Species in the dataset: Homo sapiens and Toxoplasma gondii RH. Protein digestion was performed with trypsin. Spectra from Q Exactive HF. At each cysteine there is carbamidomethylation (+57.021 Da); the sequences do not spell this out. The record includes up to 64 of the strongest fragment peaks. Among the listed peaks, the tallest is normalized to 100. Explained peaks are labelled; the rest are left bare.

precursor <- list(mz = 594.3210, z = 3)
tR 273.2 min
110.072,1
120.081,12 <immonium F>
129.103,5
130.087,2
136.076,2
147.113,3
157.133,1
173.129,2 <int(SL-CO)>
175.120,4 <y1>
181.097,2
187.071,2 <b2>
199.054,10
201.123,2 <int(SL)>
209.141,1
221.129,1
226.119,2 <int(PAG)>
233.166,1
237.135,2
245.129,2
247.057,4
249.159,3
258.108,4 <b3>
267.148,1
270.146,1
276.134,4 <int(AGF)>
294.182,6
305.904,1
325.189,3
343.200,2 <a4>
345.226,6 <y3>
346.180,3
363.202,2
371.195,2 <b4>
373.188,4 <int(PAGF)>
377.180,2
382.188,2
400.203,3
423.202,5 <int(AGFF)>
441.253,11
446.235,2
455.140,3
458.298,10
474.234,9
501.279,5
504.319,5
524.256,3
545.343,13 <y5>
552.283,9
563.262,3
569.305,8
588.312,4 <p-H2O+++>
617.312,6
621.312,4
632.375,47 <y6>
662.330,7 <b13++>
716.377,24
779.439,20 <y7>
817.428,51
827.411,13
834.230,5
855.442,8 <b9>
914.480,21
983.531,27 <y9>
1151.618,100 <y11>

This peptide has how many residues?
It has 17 residues.

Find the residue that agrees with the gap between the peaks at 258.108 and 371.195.
They sit 113.087 apart, and that matches leucine or isoleucine (L/I) (residue mass 113.084).

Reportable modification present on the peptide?
Negative.

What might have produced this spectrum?
ADALMKPAGFFSSLLGR
Confidence: high, 99%
Alternative assignments: nothing close

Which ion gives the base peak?
mz=1151.618; ion=y11; description=the last 11 residues (PAGFFSSLLGR), charge 1+